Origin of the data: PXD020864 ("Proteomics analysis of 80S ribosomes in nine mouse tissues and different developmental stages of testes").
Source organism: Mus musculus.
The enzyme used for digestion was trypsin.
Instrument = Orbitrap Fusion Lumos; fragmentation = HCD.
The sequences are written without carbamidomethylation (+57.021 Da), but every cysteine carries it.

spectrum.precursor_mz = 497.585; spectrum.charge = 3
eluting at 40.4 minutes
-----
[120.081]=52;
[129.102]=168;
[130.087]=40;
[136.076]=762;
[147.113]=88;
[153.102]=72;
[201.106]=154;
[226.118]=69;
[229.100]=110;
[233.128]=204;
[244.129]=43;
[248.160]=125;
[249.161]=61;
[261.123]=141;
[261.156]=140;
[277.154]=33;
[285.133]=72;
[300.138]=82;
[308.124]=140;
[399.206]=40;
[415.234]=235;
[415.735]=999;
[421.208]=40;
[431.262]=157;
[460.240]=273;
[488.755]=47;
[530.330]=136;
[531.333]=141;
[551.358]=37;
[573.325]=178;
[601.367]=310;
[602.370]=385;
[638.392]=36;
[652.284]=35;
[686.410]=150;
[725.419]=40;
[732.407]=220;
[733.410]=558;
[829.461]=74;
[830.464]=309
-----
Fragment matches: {"147.113": "y1 +K", "551.358": "y4 +YLK", "638.392": "y5 +S", "725.419": "y6 +S", "285.133": "b2 +FH", "652.284": "b5 +YGF", "129.102": "y1-H2O", "130.087": "y1-NH3", "120.081": "F immonium", "136.076": "Y immonium"}
Match: FHYGFNSSYLKK (99%)
Modifications: none | Formula: C72H99N17O18 | Theoretical neutral mass: 1489.7354 Da | Bond coverage: 6 of 11 | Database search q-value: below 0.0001
Probable second peptide in the scan: YPMAVGLNK/2 at m/z 496.76, with b2 261.123, y2 261.156, y4 431.262, y5 530.330, y6 601.367, y7 732.407, y8 829.461